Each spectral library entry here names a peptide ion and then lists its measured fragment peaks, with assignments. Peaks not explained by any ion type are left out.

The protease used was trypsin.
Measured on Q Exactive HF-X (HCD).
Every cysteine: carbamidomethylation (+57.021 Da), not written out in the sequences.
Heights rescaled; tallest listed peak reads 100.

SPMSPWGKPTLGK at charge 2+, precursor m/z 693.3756
104.055 (59%) = imm. M
129.104 (34%) = y1-H2O
147.115 (23%) = y1
157.099 (36%) = a2
185.095 (37%) = b2
204.137 (26%) = y2
298.126 (35%) = b3-H2O
316.137 (35%) = b3
385.160 (26%) = b4-H2O
403.171 (51%) = b4
469.263 (16%) = internal-PWGK
492.295 (37%) = y9^2+
515.327 (47%) = y5
535.810 (25%) = y10^2+
649.859 (19%) = y12^2+
684.372 (21%) = prec-H2O^2+
700.447 (24%) = y7
886.525 (14%) = y8
983.581 (100%) = y9
1070.615 (34%) = y10
1201.656 (17%) = y11
Confidence: 99%

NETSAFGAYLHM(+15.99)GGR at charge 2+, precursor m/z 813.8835
175.122 (9%) = y1
216.101 (30%) = a2
226.086 (20%) = b2-H2O
244.096 (100%) = b2
289.166 (23%) = y3
327.135 (15%) = b3-H2O
328.119 (8%) = b3-NH3
345.145 (31%) = b3
372.204 (12%) = y4-CH4SO
414.167 (29%) = b4-H2O
432.179 (8%) = b4
436.203 (26%) = y4
485.206 (41%) = b5-H2O
489.242 (8%) = y9^2+
503.216 (15%) = b5
509.266 (19%) = y5-CH4SO
562.777 (16%) = y10^2+
573.264 (42%) = y5
598.296 (9%) = y11^2+
632.278 (7%) = b6-H2O
641.812 (17%) = y12^2+
650.282 (9%) = b6
660.339 (17%) = y13-CH4SO^2+
686.350 (28%) = y6
692.338 (37%) = y13^2+
781.881 (46%) = prec-CH4SO^2+
785.416 (19%) = y7-CH4SO
805.371 (22%) = prec-NH3^2+
849.414 (36%) = y7
856.456 (11%) = y8-CH4SO
913.477 (47%) = y9-CH4SO
920.456 (21%) = y8
977.475 (89%) = y9
1060.544 (38%) = y10-CH4SO
1124.545 (65%) = y10
1131.588 (16%) = y11-CH4SO
1191.560 (8%) = b11
1195.582 (24%) = y11
1218.618 (22%) = y12-CH4SO
1282.618 (34%) = y12
1319.675 (13%) = y13-CH4SO
1383.666 (19%) = y13
Confidence: 99%

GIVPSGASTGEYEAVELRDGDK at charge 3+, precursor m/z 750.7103
129.104 (15%) = y1-H2O
130.088 (6%) = y1-NH3
136.078 (11%) = imm. Y
143.120 (36%) = a2
147.115 (21%) = y1
157.100 (10%) = internal-PS-CO
171.115 (63%) = b2
185.095 (14%) = internal-PS
242.117 (6%) = internal-PSG
270.185 (22%) = b3
313.155 (13%) = internal-PSGA
319.167 (15%) = y3
400.186 (6%) = internal-PSGAS
660.986 (97%) = y19^3+
694.010 (9%) = y20^3+
703.384 (9%) = y6
740.856 (8%) = y13^2+
832.427 (12%) = y7
834.905 (16%) = y15^2+
870.423 (8%) = y16^2+
898.932 (28%) = y17^2+
942.449 (34%) = y18^2+
981.970 (8%) = y19-H2O^2+
990.976 (100%) = y19^2+
1002.534 (9%) = y9
1131.572 (7%) = y10
1294.644 (6%) = y11
Confidence: 99%

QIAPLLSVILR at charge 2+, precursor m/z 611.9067
101.073 (4%) = a1
169.100 (3%) = internal-AP
173.131 (2%) = internal-LS-CO
175.122 (8%) = y1
183.152 (18%) = internal-PL-CO
199.183 (2%) = internal-LL-CO
201.128 (2%) = internal-LS
211.147 (14%) = internal-PL
214.158 (57%) = a2
224.143 (22%) = b2-H2O
225.127 (7%) = b2-NH3
227.179 (2%) = internal-LL
242.153 (28%) = b2
282.186 (4%) = internal-IAP
288.210 (2%) = y2
295.181 (31%) = b3-H2O
296.166 (7%) = b3-NH3
313.191 (17%) = b3
324.233 (4%) = internal-PLL
393.217 (9%) = b4-NH3
401.293 (6%) = y3
455.814 (28%) = y8^2+
491.336 (4%) = y9^2+
500.364 (7%) = y4
506.305 (5%) = b5-NH3
587.396 (36%) = y5
602.901 (50%) = prec-H2O^2+
700.482 (33%) = y6
813.568 (11%) = y7
910.620 (100%) = y8
981.659 (67%) = y9
1094.738 (2%) = y10
Confidence: 99%

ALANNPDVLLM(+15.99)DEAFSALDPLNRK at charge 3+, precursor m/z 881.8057
120.083 (21%) = imm. F
147.115 (15%) = y1
157.136 (74%) = a2
185.131 (72%) = b2
256.170 (21%) = b3
300.133 (23%) = internal-ANN
312.160 (17%) = internal-PDV
314.206 (20%) = y5^2+
370.215 (14%) = b4
467.228 (23%) = b5-NH3
484.258 (21%) = b5
627.403 (98%) = y5
742.431 (18%) = y6
868.452 (17%) = y15^2+
916.486 (13%) = y16-NH3^2+
924.990 (16%) = y16^2+
925.487 (30%) = y16^2+ 13C
974.526 (15%) = y17^2+
1013.581 (18%) = y9
1048.571 (27%) = y19-CH4SO^2+
1080.575 (68%) = y19^2+
1081.070 (100%) = y19^2+ 13C
1137.585 (13%) = y20^2+
Confidence: 90%